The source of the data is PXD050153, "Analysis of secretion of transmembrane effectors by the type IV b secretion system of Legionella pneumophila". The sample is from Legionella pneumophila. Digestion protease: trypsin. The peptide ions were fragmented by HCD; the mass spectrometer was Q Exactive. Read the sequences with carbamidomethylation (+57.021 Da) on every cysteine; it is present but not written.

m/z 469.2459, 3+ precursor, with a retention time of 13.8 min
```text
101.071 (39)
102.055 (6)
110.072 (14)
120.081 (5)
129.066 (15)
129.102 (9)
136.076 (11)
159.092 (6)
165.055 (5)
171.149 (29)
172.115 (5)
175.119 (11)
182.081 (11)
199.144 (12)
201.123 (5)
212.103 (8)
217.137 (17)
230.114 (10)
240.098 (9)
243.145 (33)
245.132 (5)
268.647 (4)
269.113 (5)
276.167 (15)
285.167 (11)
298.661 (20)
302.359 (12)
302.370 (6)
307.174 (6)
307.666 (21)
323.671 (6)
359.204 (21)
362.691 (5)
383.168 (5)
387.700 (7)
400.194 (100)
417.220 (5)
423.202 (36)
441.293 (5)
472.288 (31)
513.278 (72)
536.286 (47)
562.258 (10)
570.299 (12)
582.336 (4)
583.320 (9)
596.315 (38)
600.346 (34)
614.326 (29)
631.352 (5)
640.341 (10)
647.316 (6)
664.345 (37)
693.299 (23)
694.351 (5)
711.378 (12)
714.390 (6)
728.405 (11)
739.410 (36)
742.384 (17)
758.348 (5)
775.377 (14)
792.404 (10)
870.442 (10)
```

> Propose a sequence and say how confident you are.
RQDITQQIM[Oxidation]TR 0.99

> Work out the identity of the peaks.
101.07 = imm(Q); 175.12 = y1; 212.10 = y3++; 230.11 = int. TQ; 268.65 = y4++; 276.17 = y2; 285.17 = b2; 298.66 = b5-H2O++; 307.67 = b5++; 323.67 = y5-H2O++; 359.20 = y3-CH4SO; 362.69 = b6-H2O++; 383.17 = b3-NH3; 387.70 = y6-H2O++; 400.19 = b3; 423.20 = y3; 472.29 = y4-CH4SO; 513.28 = b4; 536.29 = y4; 596.32 = b5-H2O; 600.35 = y5-CH4SO; 614.33 = b5; 647.32 = y5-NH3; 664.35 = y5; 714.39 = a6; 728.41 = y6-CH4SO; 742.38 = b6; 775.38 = y6-NH3; 792.40 = y6; 870.44 = b7

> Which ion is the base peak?
m/z 400.194 is due to b3, that is, the first 3 residues (RQD), charge 1+.